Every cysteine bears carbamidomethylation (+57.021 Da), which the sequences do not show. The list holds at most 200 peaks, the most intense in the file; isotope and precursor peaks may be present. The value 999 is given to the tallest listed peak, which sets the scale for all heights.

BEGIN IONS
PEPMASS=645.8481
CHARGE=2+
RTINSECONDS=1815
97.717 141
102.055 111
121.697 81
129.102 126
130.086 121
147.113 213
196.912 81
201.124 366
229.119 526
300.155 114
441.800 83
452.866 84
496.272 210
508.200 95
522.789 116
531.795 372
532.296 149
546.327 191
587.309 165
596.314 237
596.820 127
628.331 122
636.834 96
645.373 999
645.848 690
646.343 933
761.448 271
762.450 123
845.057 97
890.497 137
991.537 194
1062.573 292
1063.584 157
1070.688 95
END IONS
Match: VEATESKGTQLK
Conf.: confident, 99%
Mods: none | Theoretical neutral mass: 1289.6827 Da | Precursor error: -0.8 ppm | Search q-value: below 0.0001 | Precursor neutral mass: 1289.682 Da | Order not shown by the fragments: S6-K7, G8-L11
Peak annotations: 645.848 -> prec^2 | 229.119 -> b2 | 531.795 -> y10^2 | 201.124 -> a2 | 1062.573 -> y10 | 761.448 -> y7 | 596.314 -> y11^2 | 147.113 -> y1 | 496.272 -> y9^2 | 991.537 -> y9 | 546.327 -> y5 | 587.309 -> y11-H2O^2 | 1063.584 -> y10 isotope | 532.296 -> y10^2 isotope | 890.497 -> y8 | 596.820 -> y11^2 isotope | 129.102 -> y1-H2O | 762.450 -> y7 isotope | 130.086 -> y1-NH3 | 522.789 -> y10-H2O^2 | 300.155 -> b3 | 102.055 -> immonium E | 636.834 -> prec-H2O^2

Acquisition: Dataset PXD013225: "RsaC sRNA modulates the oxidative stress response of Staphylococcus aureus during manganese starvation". Sample from Staphylococcus aureus. Conditions of this sample: material: cytoplasmic proteins; method: label-free nanoLC-MS/MS. Digest: trypsin.